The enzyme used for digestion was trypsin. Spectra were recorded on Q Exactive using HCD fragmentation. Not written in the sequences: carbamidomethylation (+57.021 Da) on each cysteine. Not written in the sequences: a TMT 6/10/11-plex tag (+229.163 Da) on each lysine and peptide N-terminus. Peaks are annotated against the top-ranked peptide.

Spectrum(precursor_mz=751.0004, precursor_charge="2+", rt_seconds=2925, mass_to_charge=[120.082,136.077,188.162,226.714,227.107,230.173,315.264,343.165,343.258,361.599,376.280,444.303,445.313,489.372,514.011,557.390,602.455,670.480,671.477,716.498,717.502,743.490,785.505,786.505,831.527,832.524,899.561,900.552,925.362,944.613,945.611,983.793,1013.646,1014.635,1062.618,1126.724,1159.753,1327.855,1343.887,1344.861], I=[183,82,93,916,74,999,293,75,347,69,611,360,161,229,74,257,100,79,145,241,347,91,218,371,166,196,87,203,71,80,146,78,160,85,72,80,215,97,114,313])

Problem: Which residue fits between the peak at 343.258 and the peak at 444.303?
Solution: Delta = 101.045; match: threonine (T) (residue mass 101.048).

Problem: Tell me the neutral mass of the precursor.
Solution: 1499.986 Da, where the mass equals 2 times (m/z − 1.00728).

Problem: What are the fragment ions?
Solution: y1 376.280, y2 489.372, y3 602.455, y4 716.498, y5 831.527, y6 944.613, b1 343.258, b2 444.303, b3 557.390, b4 670.480, b5 785.505, b6 899.561, a1 315.264, internal IN[Deamidated]N 343.165, intact tag 230.173, b2 iso1 445.313

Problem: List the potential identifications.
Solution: LTIIN[Deamidated]NLLK
Probability: 99%

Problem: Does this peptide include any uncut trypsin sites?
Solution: Missed cleavages: none.